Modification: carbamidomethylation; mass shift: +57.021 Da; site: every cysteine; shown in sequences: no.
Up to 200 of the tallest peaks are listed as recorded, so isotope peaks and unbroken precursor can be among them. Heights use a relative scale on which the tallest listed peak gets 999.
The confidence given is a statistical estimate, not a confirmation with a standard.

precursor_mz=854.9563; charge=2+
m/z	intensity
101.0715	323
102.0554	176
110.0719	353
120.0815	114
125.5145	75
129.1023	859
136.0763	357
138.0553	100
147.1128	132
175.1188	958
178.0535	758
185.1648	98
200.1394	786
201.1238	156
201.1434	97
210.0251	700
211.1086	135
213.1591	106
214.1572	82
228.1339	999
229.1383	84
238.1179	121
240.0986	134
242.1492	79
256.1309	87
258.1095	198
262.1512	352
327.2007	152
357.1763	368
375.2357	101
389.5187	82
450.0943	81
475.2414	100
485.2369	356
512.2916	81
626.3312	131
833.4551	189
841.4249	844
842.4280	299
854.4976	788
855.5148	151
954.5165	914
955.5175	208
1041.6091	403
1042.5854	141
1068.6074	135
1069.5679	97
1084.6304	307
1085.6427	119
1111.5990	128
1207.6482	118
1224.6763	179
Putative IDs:
#1 NLEQLR(cit)LSQNHISR (99%)
Modified residues: citrullination on R6 | Chemical formula: C71H121N25O24 | Theoretical neutral mass: 1707.9016 Da | Matched intensity: 57% | Bond coverage: 11 of 13 | Precursor neutral mass: 1707.898 Da
Assignments:
175.12  y1
262.15  y2
375.24  y3
512.29  y4
626.33  y5
841.42  y7
954.52  y8
1111.60  y9
1224.68  y10
228.13  b2
357.18  b3
485.24  b4
1207.65  y10-NH3
211.11  b2-NH3
200.14  a2
201.12  internal LS
240.10  internal EQ-H2O
242.15  internal QL
258.11  internal EQ
101.07  imm(Q)
102.06  imm(E)
110.07  imm(H)
201.14  a2 isotope
229.14  b2 isotope
842.43  y7 isotope
955.52  y8 isotope

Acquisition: Species of origin: Homo sapiens. Sample conditions: material: colon tissue; method: LC-MS/MS, Q Exactive HF. Cleavage enzyme: trypsin. Note that fragmentation was by HCD.